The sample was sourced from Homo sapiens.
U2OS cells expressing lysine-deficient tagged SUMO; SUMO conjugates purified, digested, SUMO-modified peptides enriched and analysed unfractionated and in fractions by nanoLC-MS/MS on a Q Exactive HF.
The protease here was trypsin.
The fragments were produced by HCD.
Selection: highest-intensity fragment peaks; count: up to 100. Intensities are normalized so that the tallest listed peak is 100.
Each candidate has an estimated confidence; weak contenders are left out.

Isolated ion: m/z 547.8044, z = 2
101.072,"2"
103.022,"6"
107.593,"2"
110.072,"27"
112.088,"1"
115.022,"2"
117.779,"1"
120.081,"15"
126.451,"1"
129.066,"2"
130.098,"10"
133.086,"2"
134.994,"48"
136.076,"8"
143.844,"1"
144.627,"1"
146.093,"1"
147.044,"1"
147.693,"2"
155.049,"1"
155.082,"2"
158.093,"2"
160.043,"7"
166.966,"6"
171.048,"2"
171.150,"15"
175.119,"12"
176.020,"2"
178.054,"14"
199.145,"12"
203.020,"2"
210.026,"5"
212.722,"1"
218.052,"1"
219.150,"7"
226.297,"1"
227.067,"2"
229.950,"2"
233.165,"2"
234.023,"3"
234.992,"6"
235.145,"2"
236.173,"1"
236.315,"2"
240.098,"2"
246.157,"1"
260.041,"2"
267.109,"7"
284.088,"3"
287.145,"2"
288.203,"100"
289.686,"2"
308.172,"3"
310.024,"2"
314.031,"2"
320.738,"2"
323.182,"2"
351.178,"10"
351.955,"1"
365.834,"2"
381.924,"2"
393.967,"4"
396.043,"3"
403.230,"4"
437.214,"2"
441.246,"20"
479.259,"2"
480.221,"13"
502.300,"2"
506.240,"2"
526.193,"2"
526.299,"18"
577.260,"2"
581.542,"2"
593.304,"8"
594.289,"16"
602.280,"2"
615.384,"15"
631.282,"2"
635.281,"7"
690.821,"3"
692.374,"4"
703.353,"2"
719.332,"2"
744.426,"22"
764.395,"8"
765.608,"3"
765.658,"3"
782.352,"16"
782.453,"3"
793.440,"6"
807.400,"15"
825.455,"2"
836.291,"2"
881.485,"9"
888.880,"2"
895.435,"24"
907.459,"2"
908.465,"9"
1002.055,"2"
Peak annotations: 175.119 y1+, 288.203 y2+, 403.230 y3+, 502.300 y4+, 615.384 y5+, 744.426 y6+, 881.485 y7+, 441.246 y7++, 351.178 b3+, 480.221 b4+, 593.304 b5+, 692.374 b6+, 807.400 b7+, 158.093 y1-NH3+, 323.182 a3+, 267.109 int. HE, 479.259 int. HELV, 110.072 imm. H, 112.088 imm. R-NH3
Peptide call: [Carbamyl]-GIHELVDIR, probability 0.99
Modified residues: carbamylation on the N-terminus; Chemical formula: C47H79N15O15; Theoretical neutral mass: 1093.5880 Da; Explained intensity: 42%; Protein match: Bromodomain-containing protein 8 (BRD8, Q9H0E9); Location: 494-502; Protein's organism: Homo sapiens; Observed mass: 1093.594 Da; Order not fixed by the main ion series: G1-I2